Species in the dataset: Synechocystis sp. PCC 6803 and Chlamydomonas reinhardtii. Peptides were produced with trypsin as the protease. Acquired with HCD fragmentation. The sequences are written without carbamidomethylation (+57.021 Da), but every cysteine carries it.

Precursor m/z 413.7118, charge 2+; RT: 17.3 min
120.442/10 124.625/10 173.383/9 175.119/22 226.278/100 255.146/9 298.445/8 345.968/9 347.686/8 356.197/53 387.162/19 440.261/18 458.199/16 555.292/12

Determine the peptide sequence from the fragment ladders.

With m/z 413.7118 and charge 2+, the precursor has a neutral mass of 825.409 Da.

Take water plus a proton (19.018) as the start and read the y series from the C-terminus:
y1 175.119: +156.101 = R
y 440.261: +265.142 = a mass that would fit H + K
y 555.292: +115.031 = D
Remaining mass between the last y ion and MH+: 271.12 = a mass that would fit D + R

b series, read from the N-terminus, starting from a proton (1.007):
b 387.162: +386.155 = a stretch of undetermined residues
b 458.199: +71.037 = A
From the last b ion to the whole peptide (MH+, less water): 350.21 = a stretch of undetermined residues

From b 458.199, y 175.119 and the neutral mass: 194.11 = perhaps P + P

These singly charged ions give only part of the sequence: {271.12}DA{194.11}R.

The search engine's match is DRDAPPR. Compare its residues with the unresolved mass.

Gap 271.12 -> DR (271.128)
Gap 194.11 -> PP (194.106)
The peptide's calculated mass is 825.409 Da.

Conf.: near certain
Identified fragments: 356.197 -> y6++ | 175.119 -> y1 | 387.162 -> b3 | 440.261 -> y4 | 458.199 -> b4 | 555.292 -> y5 | 255.146 -> y2-NH3 | 347.686 -> y6-NH3++